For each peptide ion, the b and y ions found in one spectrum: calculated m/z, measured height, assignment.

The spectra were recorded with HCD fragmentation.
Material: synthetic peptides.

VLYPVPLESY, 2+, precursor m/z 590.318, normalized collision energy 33
967.4771 ... 40 (y8)
911.5237 ... 50 (b8)
804.4138 ... 100 (y7)
782.4811 ... 50 (b7)
669.3970 ... 40 (b6)
608.2926 ... 670 (y5)
572.3442 ... 150 (b5)
511.2399 ... 40 (y4)
473.2758 ... 200 (b4)
398.1558 ... 90 (y3)
376.2231 ... 160 (b3)
269.1132 ... 780 (y2)
213.1598 ... 500 (b2)
182.0812 ... 1000 (y1)

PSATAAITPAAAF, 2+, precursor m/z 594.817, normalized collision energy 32
1023.5469 ... 30 (b12)
952.5098 ... 90 (b11)
881.4727 ... 190 (b10)
713.3828 ... 510 (b8)
612.3351 ... 360 (b7)
577.2980 ... 260 (y6)
499.2511 ... 610 (b6)
476.2504 ... 290 (y5)
428.2140 ... 150 (b5)
308.1605 ... 60 (y3)
256.1292 ... 90 (b3)
237.1234 ... 430 (y2)
185.0921 ... 60 (b2)
166.0863 ... 1000 (y1)

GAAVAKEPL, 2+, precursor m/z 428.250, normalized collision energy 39
656.3978 ... 20 (y6)
627.3461 ... 60 (b7)
557.3293 ... 200 (y5)
486.2922 ... 80 (y4)
370.2085 ... 10 (b5)
358.1973 ... 70 (y3)
328.7025 ... 20 (y6++)
299.1714 ... 40 (b4)
229.1547 ... 1000 (y2)
200.1030 ... 510 (b3)
132.1019 ... 170 (y1)
129.0659 ... 620 (b2)

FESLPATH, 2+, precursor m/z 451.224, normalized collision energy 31
754.3730 ... 70 (y7)
625.3304 ... 220 (y6)
538.2984 ... 70 (y5)
425.2143 ... 1000 (y4)
364.1503 ... 120 (b3)
328.1616 ... 70 (y3)
277.1183 ... 310 (b2)
257.1244 ... 360 (y2)
213.1108 ... 40 (y4++)
156.0768 ... 430 (y1)

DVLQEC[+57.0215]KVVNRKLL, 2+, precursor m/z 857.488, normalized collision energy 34
1386.7886 ... 260 (y11)
1258.7300 ... 480 (y10)
1129.6874 ... 580 (y9)
1071.5503 ... 120 (b9)
972.4819 ... 140 (b8)
969.6567 ... 460 (y8)
841.5618 ... 760 (y7)
799.9742 ... 240 (y13++)
791.9403 ... 230 (b13++)
750.4399 ... 490 (y12++)
742.4934 ... 840 (y6)
735.3983 ... 220 (b12++)
693.8979 ... 220 (y11++)
643.4250 ... 340 (y5)
629.8687 ... 80 (y10++)
585.2878 ... 150 (b5)
565.3474 ... 120 (y9++)
529.3820 ... 130 (y4)
373.2809 ... 120 (y3)
328.1867 ... 480 (b3)
215.1026 ... 1000 (b2)
132.1019 ... 60 (y1)

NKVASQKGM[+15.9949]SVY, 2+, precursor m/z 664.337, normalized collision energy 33
1085.5295 ... 480 (y10)
986.4612 ... 900 (y9)
960.4931 ... 60 (b9)
915.4241 ... 350 (y8)
828.3920 ... 90 (y7)
813.4577 ... 80 (b8)
756.4363 ... 120 (b7)
700.3334 ... 240 (y6)
628.3413 ... 60 (b6)
607.3159 ... 110 (y11++)
573.8004 ... 200 (b11++)
524.2662 ... 150 (b10++)
500.2827 ... 70 (b5)
413.2507 ... 380 (b4)
368.1816 ... 50 (y3)
342.2136 ... 1000 (b3)
281.1496 ... 40 (y2)
243.1452 ... 960 (b2)
182.0812 ... 110 (y1)

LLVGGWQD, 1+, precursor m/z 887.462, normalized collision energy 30
754.4246 ... 190 (b7)
661.2940 ... 370 (y6)
626.3661 ... 430 (b6)
562.2256 ... 190 (y5)
448.1827 ... 420 (y3)
440.2867 ... 160 (b5)
383.2653 ... 90 (b4)
262.1034 ... 1000 (y2)
227.1754 ... 740 (b2)

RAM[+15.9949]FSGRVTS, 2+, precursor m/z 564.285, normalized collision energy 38
971.4615 ... 139 (y9)
900.4244 ... 56 (y8)
753.3890 ... 486 (y7)
666.3028 ... 153 (b6)
609.2814 ... 222 (b5)
606.3206 ... 361 (y6)
522.2493 ... 222 (b4)
519.2885 ... 542 (y5)
511.7636 ... 417 (b9++)
461.2398 ... 111 (b8++)
411.7056 ... 750 (b7++)
375.1809 ... 194 (b3)
306.1660 ... 42 (y3)
228.1455 ... 139 (b2)
207.0975 ... 1000 (y2)
106.0499 ... 208 (y1)

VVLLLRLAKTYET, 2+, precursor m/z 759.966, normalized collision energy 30
1320.7886 ... 330 (y11)
1207.7045 ... 170 (y10)
1094.6205 ... 210 (y9)
1006.7136 ... 720 (b9)
981.5364 ... 120 (y8)
878.6186 ... 840 (b8)
825.4352 ... 40 (y7)
807.5815 ... 170 (b7)
712.3512 ... 60 (y6)
710.4321 ... 160 (y12++)
700.4372 ... 440 (b12++)
694.4974 ... 210 (b6)
660.8979 ... 390 (y11++)
641.3141 ... 310 (y5)
635.9159 ... 150 (b11++)
604.3559 ... 70 (y10++)
538.3963 ... 30 (b5)
513.2191 ... 120 (y4)
503.8604 ... 30 (b9++)
425.3122 ... 160 (b4)
312.2282 ... 560 (b3)
199.1441 ... 1000 (b2)
120.0655 ... 120 (y1)

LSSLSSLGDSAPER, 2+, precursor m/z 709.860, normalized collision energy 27
1305.6281 ... 40 (y13)
1218.5961 ... 100 (y12)
1131.5641 ... 100 (y11)
1018.4800 ... 720 (y10)
947.4680 ... 20 (b10)
931.4479 ... 470 (y9)
860.4360 ... 20 (b9)
844.4159 ... 320 (y8)
731.3318 ... 1000 (y7)
688.3876 ... 40 (b7)
674.3104 ... 180 (y6)
609.8017 ... 60 (y12++)
575.3035 ... 50 (b6)
566.2856 ... 30 (y11++)
559.2834 ... 230 (y5)
509.7436 ... 20 (y10++)
488.2715 ... 60 (b5)
472.2514 ... 120 (y4)
401.2143 ... 290 (y3)
304.1616 ... 20 (y2)
288.1554 ... 180 (b3)
201.1234 ... 150 (b2)
175.1190 ... 50 (y1)